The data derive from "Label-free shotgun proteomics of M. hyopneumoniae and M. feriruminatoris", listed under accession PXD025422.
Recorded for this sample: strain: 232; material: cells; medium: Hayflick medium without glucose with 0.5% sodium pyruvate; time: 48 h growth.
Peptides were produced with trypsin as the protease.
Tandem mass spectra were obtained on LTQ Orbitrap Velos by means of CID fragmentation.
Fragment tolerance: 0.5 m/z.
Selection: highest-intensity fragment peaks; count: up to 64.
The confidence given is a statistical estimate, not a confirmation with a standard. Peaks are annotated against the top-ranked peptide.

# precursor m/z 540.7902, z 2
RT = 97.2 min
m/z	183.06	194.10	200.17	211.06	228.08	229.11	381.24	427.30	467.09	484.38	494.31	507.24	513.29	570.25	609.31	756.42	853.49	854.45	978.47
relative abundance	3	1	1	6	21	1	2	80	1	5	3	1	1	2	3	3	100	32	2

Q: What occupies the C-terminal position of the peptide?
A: Lysine, K.

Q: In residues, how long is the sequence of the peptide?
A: A total of 9 residues.

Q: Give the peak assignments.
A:
381.24 y3 +FSK
494.31 y4 +I
609.31 y5 +D
756.42 y6 +F
853.49 y7 +P
427.30 y7²⁺
484.38 y8²⁺ +N
228.08 b2 +LN
211.06 b2-NH3
570.25 b5-NH3
200.17 a2
854.45 y7 13C

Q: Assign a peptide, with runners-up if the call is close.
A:
1. LNPFDIFSK 0.99

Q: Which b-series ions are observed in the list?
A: b2.

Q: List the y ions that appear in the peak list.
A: y3, y4, y5, y6, y7 and y8.

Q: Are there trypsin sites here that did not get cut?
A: No missed sites.

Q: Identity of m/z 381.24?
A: That peak, m/z 381.24, is y3: the last 3 residues (FSK), charge 1+.